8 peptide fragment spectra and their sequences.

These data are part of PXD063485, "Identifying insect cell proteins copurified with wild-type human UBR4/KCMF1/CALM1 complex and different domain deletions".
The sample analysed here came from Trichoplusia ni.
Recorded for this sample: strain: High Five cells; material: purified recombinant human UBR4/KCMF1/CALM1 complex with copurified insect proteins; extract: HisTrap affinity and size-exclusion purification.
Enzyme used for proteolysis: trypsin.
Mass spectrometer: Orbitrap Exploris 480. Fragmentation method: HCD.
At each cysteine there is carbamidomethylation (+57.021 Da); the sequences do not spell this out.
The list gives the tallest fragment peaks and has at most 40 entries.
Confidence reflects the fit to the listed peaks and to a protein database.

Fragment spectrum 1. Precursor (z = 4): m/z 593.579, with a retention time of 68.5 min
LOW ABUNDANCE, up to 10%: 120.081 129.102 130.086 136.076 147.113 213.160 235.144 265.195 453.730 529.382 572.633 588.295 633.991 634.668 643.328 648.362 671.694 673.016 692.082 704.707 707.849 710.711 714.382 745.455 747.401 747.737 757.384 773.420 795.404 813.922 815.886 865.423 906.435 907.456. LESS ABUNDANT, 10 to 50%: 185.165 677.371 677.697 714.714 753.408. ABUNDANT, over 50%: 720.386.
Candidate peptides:
1. LVESLRETQERLGDSELRLK [90%]
Formula: C100H175N31O35
Matched intensity: 66%
Organism: Trichoplusia ni
Matched peaks: 720.386 y18^3, 753.408 y19^3, 185.165 a2, 677.371 y17^3, 213.160 b2, 745.455 y6, 529.382 y4, 147.113 y1, 129.102 y1-18, 813.922 b14^2, 747.401 b13-18^2, 648.362 y16^3, 265.195 y4^2, 130.086 y1-17, 704.707 b18^3

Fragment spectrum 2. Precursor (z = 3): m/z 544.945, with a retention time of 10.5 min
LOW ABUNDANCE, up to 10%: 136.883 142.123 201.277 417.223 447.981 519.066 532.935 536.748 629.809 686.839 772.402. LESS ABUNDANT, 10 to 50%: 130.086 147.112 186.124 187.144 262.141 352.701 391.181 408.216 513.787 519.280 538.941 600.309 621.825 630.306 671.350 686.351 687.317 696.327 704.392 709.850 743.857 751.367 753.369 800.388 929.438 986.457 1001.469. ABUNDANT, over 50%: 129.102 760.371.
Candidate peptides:
1. ITNRDAEEGKKEDK [99%]
Formula: C66H113N21O27
Matched intensity: 80%
Organism: Trichoplusia ni
Matched peaks: 760.371 y13^2, 129.102 y1-18, 147.112 y1, 538.941 precursor-18^3, 800.388 b7, 743.857 b13^2, 751.367 y13-18^2, 686.351 b12^2, 352.701 y6^2, 262.141 y2, 519.280 y4, 709.850 y12^2, 130.086 y1-17, 929.438 b8, 187.144 a2, 600.309 b5, 391.181 y3, 986.457 b9, 671.350 b6, 408.216 y7-18^2, 704.392 y6, 621.825 b11^2, 186.124 internal-GK, 417.223 y7^2, 772.402 a7

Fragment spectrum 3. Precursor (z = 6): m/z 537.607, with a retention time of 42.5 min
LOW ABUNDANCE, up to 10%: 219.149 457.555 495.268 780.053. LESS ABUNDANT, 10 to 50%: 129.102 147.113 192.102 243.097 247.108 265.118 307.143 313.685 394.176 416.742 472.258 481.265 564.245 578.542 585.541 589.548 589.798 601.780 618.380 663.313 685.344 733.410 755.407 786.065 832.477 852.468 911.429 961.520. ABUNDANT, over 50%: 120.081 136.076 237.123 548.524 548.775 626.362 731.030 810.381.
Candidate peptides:
1. HVSRTTAVHHEDHLRLEGDFQEPERPK [90%]
Formula: C138H214N46O44
Matched intensity: 29%
Organism: Trichoplusia ni
Matched peaks: 120.081 Imm-F, 731.030 b19^3, 626.362 y5, 313.685 y5^2, 129.102 y1-18, 147.113 y1, 755.407 y6, 852.468 b8, 457.555 b12^3, 495.268 b9^2, 780.053 b20^3

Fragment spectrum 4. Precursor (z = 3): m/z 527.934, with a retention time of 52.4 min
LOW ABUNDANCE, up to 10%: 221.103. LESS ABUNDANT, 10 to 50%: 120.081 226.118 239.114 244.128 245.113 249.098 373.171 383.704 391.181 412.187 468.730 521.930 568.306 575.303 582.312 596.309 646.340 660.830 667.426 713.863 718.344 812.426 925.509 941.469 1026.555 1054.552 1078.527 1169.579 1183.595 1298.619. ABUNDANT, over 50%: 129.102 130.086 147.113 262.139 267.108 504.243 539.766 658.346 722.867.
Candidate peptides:
1. HEGVERDLAALEDK [99%]
Formula: C66H108N20O25
Matched intensity: 80%
Organism: Trichoplusia ni
Matched peaks: 539.766 b10^2, 262.139 y2, 147.113 y1, 129.102 y1-18, 722.867 y13^2, 658.346 y12^2, 267.108 b2, 130.086 y1-17, 504.243 b9^2, 239.114 a2, 596.309 b11^2, 1078.527 b10, 660.830 b12^2, 718.344 b13^2, 412.187 b7^2, 249.098 b2-18, 373.171 y3-18, 391.181 y3, 468.730 b8^2, 521.930 precursor-18^3, 713.863 y13-18^2, 575.303 y5, 244.128 y2-18, 646.340 y6, 245.113 y2-17

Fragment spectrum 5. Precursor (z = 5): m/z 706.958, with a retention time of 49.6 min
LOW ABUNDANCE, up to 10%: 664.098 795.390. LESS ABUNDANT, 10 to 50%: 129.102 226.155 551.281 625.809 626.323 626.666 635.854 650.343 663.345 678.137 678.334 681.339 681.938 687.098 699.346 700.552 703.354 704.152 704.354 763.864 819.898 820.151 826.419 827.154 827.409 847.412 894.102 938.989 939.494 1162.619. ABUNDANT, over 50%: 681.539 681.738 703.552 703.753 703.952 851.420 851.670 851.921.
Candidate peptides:
1. KPQDNLRPEGDFEQPKHDEWRPAERVTQK [90%]
Formula: C153H236N48O49
Matched intensity: 57%
Organism: Trichoplusia ni
Matched peaks: 703.952 precursor-17^5 iso2, 703.753 precursor-17^5 iso1, 703.552 precursor-17^5, 681.539 y28^5 iso1, 681.738 y28^5 iso2, 704.152 precursor-17^5 iso3, 681.938 y28^5 iso3, 826.419 y13^2, 635.854 y10^2, 939.494 y15^2 iso1, 129.102 y1-18, 763.864 b13^2, 938.989 y15^2, 681.339 y28^5, 226.155 b2, 703.354 precursor-18^5, 625.809 b11^2, 699.346 b12^2, 551.281 y13^3

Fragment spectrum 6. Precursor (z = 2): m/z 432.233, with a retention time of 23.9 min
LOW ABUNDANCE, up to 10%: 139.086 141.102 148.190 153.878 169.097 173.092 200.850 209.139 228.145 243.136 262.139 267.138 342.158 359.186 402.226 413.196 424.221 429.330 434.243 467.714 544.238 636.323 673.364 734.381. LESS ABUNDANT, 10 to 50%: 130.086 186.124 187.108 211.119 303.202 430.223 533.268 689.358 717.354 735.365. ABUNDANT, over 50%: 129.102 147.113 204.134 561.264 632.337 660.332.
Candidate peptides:
1. ARMAMVGK [99%]
Formula: C35H66N12O9S2
Matched intensity: 90%
Organism: Trichoplusia ni
Matched peaks: 561.264 b5, 129.102 y1-18, 632.337 a6, 204.134 y2, 147.113 y1, 660.332 b6, 130.086 y1-17, 717.354 b7, 430.223 b4, 533.268 a5, 186.124 y2-18, 689.358 a7, 187.108 y2-17, 211.119 b2-17, 303.202 y3, 413.196 b4-17, 636.323 y6, 228.145 b2, 544.238 b5-17, 402.226 a4, 359.186 b3, 434.243 y4, 342.158 b3-17

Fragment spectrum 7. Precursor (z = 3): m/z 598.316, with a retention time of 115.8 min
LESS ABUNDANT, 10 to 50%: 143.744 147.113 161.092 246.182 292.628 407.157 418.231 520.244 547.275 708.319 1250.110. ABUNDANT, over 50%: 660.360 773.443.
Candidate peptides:
1. STLQYDLAQILEGDVK [90%]
Formula: C79H129N19O28
Matched intensity: 88%
Organism: Trichoplusia ni
Matched peaks: 660.360 y6, 773.443 y7, 708.319 b6, 246.182 y2, 418.231 y4, 147.113 y1, 547.275 y5, 407.157 internal-QYD, 520.244 internal-LQYD, 161.092 a2

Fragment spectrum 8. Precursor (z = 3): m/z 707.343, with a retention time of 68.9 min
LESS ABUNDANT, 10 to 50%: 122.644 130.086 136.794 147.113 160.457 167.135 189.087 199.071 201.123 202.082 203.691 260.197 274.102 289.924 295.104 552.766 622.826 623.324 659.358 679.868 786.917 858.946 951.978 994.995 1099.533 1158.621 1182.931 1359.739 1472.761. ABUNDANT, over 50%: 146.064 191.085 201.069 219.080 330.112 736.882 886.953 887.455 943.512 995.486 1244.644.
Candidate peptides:
1. MSEGGSVDLSDVQRPGNMLK [90%]
Formula: C86H146N26O32S2
Matched intensity: 62%
Organism: Trichoplusia ni
Matched peaks: 191.085 a2, 887.455 y17^2 iso1, 736.882 y13^2, 1244.644 y11, 219.080 b2, 886.953 y17^2, 943.512 y8, 201.069 b2-18, 330.112 b3-18, 659.358 y6, 1472.761 y13, 147.113 y1, 623.324 y11^2 iso1, 130.086 y1-17, 260.197 y2, 622.826 y11^2, 274.102 internal-SEG, 994.995 y19^2, 202.082 internal-GGS, 201.123 internal-LS